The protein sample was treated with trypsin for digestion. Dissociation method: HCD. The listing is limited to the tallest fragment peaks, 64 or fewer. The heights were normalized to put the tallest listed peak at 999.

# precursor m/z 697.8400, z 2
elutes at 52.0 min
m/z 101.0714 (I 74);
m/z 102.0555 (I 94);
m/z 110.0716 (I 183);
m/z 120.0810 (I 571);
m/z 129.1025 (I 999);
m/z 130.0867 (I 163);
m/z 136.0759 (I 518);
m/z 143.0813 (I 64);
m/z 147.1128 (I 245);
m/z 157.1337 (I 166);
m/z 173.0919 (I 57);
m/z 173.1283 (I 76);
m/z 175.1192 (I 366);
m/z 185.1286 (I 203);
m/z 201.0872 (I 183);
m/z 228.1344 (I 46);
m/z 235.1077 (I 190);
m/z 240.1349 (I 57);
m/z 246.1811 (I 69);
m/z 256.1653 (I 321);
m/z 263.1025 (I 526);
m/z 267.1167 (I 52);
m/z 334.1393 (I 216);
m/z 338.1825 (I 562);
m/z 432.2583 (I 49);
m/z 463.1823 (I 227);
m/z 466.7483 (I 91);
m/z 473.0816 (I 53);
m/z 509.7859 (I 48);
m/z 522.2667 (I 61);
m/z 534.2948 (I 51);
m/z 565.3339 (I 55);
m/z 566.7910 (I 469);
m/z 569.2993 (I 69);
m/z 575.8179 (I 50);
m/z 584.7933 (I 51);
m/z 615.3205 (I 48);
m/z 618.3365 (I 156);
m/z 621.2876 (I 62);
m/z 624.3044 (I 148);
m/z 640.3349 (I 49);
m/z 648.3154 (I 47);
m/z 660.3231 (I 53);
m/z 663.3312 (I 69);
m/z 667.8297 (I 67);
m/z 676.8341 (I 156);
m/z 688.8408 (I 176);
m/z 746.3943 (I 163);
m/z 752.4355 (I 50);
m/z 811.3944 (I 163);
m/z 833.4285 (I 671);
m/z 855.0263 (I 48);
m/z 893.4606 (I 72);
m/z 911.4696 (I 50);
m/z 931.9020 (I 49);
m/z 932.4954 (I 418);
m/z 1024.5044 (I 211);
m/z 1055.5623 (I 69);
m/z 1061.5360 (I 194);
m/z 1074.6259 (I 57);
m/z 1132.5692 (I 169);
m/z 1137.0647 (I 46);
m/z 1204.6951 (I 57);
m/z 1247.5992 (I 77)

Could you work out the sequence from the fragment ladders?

The neutral mass calculated from the precursor m/z 697.8400 and charge 2+ is 1393.665 Da.

The y-ion series, read from the C-terminus, with a start of 19.018 (water plus a proton):
y1 175.1192: +156.1014 = R
y3 432.2583: +257.1391 = a mass that would fit E + K, or R + T
y4 618.3365: +186.0782 = W
y5 746.3943: +128.0578 = Q
y6 833.4285: +87.0342 = S
y7 932.4954: +99.0669 = V
y8 1061.5360: +129.0406 = E
y9 1132.5692: +71.0332 = A
y10 1247.5992: +115.0300 = D
From the last y ion up to MH+: 147.07 = F

The b series goes from the N-terminus, and its starting value is a proton (1.007):
b2 263.1025: +262.0952 = a mass that would fit D + F, or M + M
b3 334.1393: +71.0368 = A
b4 463.1823: +129.0430 = E

These singly charged ions give only part of the sequence: FDAEVSQW{257.1391}R.

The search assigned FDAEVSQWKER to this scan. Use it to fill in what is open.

257.1391: KE, 257.138 by calculation
The whole peptide comes to 1393.663 Da, against 1393.665 measured.

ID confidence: 0.99
What each peak is: 833.4285 (y6); 120.0810 (immonium F); 263.1025 (b2); 566.7910 (y9++); 932.4954 (y7); 175.1192 (y1); 463.1823 (b4); 334.1393 (b3); 1061.5360 (y8); 235.1077 (a2); 201.0872 (AE internal); 1132.5692 (y9); 746.3943 (y5); 618.3365 (y4); 624.3044 (y10++); 102.0555 (immonium E); 466.7483 (y7++); 1247.5992 (y10); 101.0714 (immonium Q); 522.2667 (y8-H2O++); 173.0919 (AE-CO internal); 432.2583 (y3)